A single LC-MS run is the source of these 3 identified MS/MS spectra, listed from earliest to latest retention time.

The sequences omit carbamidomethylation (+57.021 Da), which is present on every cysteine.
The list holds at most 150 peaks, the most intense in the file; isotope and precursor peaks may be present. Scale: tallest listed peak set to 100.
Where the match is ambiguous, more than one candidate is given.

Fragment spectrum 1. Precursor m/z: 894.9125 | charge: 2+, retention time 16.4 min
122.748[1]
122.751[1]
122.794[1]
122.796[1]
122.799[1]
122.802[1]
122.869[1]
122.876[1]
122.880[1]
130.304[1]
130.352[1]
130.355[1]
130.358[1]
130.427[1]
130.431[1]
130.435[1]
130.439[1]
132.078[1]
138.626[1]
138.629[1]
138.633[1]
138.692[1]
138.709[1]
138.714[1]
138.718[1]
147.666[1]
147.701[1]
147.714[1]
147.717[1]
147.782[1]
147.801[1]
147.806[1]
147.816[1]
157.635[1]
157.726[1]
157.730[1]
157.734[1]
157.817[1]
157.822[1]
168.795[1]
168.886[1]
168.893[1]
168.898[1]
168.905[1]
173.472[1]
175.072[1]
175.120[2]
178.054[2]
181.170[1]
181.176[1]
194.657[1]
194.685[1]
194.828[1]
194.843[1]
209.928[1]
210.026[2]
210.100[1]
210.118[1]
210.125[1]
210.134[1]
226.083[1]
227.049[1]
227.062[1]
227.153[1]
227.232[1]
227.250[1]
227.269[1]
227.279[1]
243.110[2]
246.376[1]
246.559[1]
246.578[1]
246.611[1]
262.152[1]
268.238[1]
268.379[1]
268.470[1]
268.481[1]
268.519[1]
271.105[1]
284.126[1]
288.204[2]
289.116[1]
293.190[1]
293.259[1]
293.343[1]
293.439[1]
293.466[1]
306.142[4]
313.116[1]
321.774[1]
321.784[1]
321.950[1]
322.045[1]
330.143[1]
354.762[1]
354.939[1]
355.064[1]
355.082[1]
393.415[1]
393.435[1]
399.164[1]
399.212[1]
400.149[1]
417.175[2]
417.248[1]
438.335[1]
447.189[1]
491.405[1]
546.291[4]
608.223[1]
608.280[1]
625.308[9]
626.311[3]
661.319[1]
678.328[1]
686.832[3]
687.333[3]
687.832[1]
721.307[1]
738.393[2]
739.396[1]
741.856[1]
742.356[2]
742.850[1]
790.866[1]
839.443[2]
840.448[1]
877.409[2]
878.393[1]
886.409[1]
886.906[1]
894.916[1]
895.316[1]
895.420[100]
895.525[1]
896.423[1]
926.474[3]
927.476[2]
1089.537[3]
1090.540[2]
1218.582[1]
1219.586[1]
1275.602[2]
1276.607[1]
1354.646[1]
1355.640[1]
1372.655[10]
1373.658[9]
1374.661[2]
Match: SSNQPGEYSTLPEHSR
How sure: 99%
Runners-up: n/a
Formula: C74H113N23O29 | Monoisotopic mass: 1787.8075 Da | Mass error: +1.7 ppm | Protein: Nitrite oxidoreductase subunit B (narH, Q1PZD5) | Position in protein: 151-166
Marked peaks:
b2	175.072
y1	175.120
int(NQ)	243.110
y2	262.152
b3-H2O	271.105
int(PGE)	284.126
b3	289.116
int(SNQ)	330.143
b4-H2O	399.164
y3	399.212
b4-NH3	400.149
b4	417.175
int(PGEY)	447.189
y5-NH3	608.280
y5	625.308
y5 isotope	626.311
y12++	686.832
y12++ isotope	687.333
y12++ 2nd isotope	687.832
y6	738.393
y6 isotope	739.396
y13-H2O++	741.856
y13-H2O++ isotope	742.356
y13-H2O++ 2nd isotope	742.850
y7	839.443
y7 isotope	840.448
prec-NH3++	886.409
prec-NH3++ isotope	886.906
prec++	894.916
y8	926.474
y8 isotope	927.476
y9	1089.537
y9 isotope	1090.540
y10	1218.582
y10 isotope	1219.586
y11	1275.602
y11 isotope	1276.607
y12-H2O	1354.646
y12-NH3	1355.640
y12	1372.655
y12 isotope	1373.658
y12 2nd isotope	1374.661

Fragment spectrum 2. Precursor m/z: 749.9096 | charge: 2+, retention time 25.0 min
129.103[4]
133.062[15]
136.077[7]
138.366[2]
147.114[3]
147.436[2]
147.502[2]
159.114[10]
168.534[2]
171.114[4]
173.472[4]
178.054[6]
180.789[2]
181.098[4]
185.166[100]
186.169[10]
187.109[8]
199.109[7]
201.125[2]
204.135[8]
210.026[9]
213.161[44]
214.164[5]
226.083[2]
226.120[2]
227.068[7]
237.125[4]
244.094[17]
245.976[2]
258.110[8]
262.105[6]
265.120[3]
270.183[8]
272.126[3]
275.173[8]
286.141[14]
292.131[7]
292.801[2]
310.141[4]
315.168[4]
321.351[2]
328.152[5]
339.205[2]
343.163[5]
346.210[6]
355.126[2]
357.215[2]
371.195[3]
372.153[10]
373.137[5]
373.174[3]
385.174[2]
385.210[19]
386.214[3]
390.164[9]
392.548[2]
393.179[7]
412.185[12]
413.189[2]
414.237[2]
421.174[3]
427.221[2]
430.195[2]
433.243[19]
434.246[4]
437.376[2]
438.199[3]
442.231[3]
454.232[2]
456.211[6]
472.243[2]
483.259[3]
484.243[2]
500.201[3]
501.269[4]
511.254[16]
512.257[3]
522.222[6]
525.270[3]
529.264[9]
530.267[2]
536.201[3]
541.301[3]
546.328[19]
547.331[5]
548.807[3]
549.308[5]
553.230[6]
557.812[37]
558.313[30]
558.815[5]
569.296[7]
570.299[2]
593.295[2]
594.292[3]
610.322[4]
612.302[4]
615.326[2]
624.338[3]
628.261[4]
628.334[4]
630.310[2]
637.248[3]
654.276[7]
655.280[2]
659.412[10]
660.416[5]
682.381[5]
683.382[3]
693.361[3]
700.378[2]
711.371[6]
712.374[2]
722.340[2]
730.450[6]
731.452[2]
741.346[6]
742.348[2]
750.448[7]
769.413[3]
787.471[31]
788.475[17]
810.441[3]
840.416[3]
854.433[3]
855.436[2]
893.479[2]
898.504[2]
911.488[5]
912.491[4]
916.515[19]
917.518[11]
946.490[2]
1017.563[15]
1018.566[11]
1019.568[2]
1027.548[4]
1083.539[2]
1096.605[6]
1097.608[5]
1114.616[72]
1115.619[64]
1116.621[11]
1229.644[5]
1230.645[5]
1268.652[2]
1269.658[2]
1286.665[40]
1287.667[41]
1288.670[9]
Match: VIGDPTEGAILSAAGK
How sure: 99%
Runners-up: n/a
Formula: C65H111N17O23 | Monoisotopic mass: 1497.8039 Da | Mass error: +0.5 ppm
Marked peaks:
y1-H2O	129.103
y1	147.114
int(IG)	171.114
int(PT-H2O)	181.098
a2	185.166
a2 isotope	186.169
y2-NH3	187.109
int(PT)	199.109
int(LS)	201.125
y2	204.135
b2	213.161
b2 isotope	214.164
int(EGA)	258.110
b3	270.183
y3	275.173
int(IGD)	286.141
int(PTE-H2O)	310.141
int(PTE)	328.152
y4	346.210
y8-NH3++	357.215
int(EGAI)	371.195
int(PTEG)	385.174
b4	385.210
b4 isotope	386.214
y5	433.243
y5 isotope	434.246
int(PTEGA)	456.211
y6	546.328
y6 isotope	547.331
y12-H2O++	548.807
y12++	557.812
y12++ isotope	558.313
y12++ 2nd isotope	558.815
int(PTEGAI)	569.296
int(PTEGAI) isotope	570.299
y13++	615.326
y7	659.412
y7 isotope	660.416
y15++	700.378
y8	730.450
y8 isotope	731.452
y9	787.471
y9 isotope	788.475
b9	840.416
y10-H2O	898.504
y10	916.515
y10 isotope	917.518
y11	1017.563
y11 isotope	1018.566
y11 2nd isotope	1019.568
y12-H2O	1096.605
y12-H2O isotope	1097.608
y12	1114.616
y12 isotope	1115.619
y12 2nd isotope	1116.621
y13	1229.644
y13 isotope	1230.645
y14-H2O	1268.652
y14-H2O isotope	1269.658
y14	1286.665
y14 isotope	1287.667
y14 2nd isotope	1288.670

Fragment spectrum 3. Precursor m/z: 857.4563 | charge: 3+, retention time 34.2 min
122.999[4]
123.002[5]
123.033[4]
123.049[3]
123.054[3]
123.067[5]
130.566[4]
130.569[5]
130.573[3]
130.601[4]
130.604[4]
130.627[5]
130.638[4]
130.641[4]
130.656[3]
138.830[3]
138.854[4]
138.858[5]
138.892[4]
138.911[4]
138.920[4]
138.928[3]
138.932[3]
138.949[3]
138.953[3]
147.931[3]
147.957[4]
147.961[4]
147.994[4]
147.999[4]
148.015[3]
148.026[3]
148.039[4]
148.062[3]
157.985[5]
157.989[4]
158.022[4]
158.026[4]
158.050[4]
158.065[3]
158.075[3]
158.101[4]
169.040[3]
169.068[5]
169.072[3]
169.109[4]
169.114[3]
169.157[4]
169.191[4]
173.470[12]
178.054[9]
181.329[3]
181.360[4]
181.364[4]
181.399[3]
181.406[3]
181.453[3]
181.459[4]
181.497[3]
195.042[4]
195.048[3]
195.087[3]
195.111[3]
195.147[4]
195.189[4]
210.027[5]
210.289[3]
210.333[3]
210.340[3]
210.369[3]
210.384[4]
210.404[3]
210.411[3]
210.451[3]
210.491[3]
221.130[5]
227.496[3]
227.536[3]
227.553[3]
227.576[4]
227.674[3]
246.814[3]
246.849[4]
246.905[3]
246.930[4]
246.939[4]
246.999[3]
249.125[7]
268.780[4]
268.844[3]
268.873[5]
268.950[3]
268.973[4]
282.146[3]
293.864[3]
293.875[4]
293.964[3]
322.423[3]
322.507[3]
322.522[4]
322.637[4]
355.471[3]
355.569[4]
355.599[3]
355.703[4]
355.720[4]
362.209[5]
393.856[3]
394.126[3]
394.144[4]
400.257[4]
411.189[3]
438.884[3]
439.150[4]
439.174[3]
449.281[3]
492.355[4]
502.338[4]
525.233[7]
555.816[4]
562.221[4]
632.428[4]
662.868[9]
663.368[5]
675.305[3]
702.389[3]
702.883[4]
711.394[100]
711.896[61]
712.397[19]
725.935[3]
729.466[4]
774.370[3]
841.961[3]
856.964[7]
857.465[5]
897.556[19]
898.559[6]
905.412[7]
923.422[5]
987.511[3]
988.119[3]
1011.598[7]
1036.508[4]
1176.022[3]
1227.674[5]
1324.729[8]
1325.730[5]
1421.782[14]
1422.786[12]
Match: TFLIDDSMIIPPSENPAQVTIIR
How sure: 99%
Runners-up: n/a
Formula: C115H188N28O36S | Monoisotopic mass: 2569.3462 Da | Mass error: +0.3 ppm | Protein: Aconitate hydratase A (acnA, Q1Q0V3) | Position in protein: 426-448
Marked peaks:
a2	221.130
b2	249.125
int(PPS)	282.146
b3	362.209
int(PPSE)	411.189
y8++	449.281
y4	502.338
int(PPSEN)	525.233
y12++	662.868
y12++ isotope	663.368
y13-H2O++	702.389
y13-NH3++	702.883
y13++	711.394
y13++ isotope	711.896
y13++ 2nd isotope	712.397
y6	729.466
b7-H2O	774.370
prec+++	857.465
y8	897.556
y8 isotope	898.559
b8-H2O	905.412
b8	923.422
y9	1011.598
b9	1036.508
y11	1227.674
y12	1324.729
y12 isotope	1325.730
y13	1421.782
y13 isotope	1422.786

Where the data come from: Taxonomy: Candidatus Kuenenia stuttgartensis. Protein digestion was performed with trypsin. Measured on Orbitrap Fusion (HCD).